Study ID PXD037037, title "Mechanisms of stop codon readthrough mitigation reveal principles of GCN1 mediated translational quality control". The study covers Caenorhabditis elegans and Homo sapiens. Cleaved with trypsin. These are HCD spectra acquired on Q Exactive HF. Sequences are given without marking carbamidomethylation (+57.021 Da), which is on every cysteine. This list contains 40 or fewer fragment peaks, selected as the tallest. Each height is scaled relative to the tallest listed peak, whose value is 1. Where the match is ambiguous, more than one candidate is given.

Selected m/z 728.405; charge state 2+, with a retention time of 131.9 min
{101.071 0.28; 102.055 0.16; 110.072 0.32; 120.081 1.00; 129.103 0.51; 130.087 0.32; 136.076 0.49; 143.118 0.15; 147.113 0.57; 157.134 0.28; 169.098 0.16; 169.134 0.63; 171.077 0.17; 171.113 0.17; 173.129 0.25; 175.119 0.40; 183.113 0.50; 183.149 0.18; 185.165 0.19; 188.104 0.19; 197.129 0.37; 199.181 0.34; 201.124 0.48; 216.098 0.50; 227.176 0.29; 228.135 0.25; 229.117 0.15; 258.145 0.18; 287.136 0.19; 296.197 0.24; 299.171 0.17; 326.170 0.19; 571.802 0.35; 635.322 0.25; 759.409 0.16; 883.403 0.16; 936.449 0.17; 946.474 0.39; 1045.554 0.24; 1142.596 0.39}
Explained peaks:
* 147.113 = y(1)
* 946.474 = y(8)
* 1142.596 = y(10)
* 571.802 = y(10)^2
* 201.124 = b(2)
* 129.103 = y(1)-H2O
* 130.087 = y(1)-NH3
* 183.113 = b(2)-H2O
* 296.197 = b(3)-H2O
* 173.129 = a(2)
* 326.170 = int. PVE
* 102.055 = immonium E
ID: VTLPVEADEELLK
Match probability: 90%
Calculated mass: 1454.7868 Da; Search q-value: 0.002; Protein's organism: Caenorhabditis elegans; Measured neutral mass: 1454.795 Da; Order not shown by the fragments: V1-T2, P4-V5, E6-L12